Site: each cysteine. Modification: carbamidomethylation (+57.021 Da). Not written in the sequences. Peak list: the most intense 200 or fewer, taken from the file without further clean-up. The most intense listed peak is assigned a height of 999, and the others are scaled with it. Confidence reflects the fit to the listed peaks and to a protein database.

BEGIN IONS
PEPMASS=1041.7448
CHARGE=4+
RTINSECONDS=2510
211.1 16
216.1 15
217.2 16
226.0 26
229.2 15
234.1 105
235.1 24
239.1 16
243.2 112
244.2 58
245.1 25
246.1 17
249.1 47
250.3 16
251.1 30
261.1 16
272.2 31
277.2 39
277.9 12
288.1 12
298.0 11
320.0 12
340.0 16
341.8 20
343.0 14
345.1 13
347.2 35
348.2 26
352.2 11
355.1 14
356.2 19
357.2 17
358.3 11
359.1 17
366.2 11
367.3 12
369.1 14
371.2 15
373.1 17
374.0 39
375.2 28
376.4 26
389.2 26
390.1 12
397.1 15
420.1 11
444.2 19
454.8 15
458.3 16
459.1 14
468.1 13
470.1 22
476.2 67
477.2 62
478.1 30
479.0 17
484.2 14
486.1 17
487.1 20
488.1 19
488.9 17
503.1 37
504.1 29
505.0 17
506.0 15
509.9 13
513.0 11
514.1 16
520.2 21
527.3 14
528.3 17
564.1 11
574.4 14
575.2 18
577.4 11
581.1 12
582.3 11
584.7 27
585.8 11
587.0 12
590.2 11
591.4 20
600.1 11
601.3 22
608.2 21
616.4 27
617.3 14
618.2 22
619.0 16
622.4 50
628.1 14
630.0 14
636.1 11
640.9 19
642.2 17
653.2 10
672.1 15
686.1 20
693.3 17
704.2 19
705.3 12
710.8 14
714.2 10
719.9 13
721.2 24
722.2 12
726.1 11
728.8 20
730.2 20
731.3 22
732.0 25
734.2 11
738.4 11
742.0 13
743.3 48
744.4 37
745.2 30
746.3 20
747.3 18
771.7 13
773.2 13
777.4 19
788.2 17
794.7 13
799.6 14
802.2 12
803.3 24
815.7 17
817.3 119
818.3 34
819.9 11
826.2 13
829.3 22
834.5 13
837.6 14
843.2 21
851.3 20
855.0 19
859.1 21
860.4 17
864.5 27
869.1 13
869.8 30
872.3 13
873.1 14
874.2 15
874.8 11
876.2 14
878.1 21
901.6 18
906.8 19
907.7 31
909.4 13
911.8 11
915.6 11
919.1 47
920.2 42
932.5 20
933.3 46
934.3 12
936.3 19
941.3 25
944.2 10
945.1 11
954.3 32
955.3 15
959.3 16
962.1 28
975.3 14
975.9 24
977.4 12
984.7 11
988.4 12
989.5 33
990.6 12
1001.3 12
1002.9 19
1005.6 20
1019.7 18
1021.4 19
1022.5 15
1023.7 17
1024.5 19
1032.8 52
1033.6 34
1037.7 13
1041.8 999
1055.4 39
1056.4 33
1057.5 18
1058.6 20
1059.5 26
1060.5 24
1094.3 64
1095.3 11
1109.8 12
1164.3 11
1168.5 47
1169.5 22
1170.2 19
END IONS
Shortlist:
* YILHDCGCSHVVSQAHLPSSLEDNYIITHPEDIESK | very high
Formula: C180H275N49O61S2; Precursor mass error: +3.3 ppm; Backbone bonds with an ion: 11 of 35; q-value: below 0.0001; Observed mass: 4162.950 Da
What each peak is:
y2 234.1
a2 249.1
b2 277.2
y4 476.2
b4 527.3
b10^2 622.4
b5 642.2
y7 817.3
y7 M+1 818.3
b16^2 933.3
y9 1055.4
y9 M+1 1056.4
y19^2 1094.3
y10 1168.5
y10 M+1 1169.5

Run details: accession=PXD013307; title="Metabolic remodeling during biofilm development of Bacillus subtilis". The sample under study is from Bacillus subtilis subsp. subtilis NCIB 3610 = ATCC 6051 = DSM 10. The sample: strain: NCIB 3610; material: pellicle biofilm cells; time: 32 h. The protease used was trypsin. Fragmented using HCD. The fragment scans are low resolution (about ±0.5 m/z).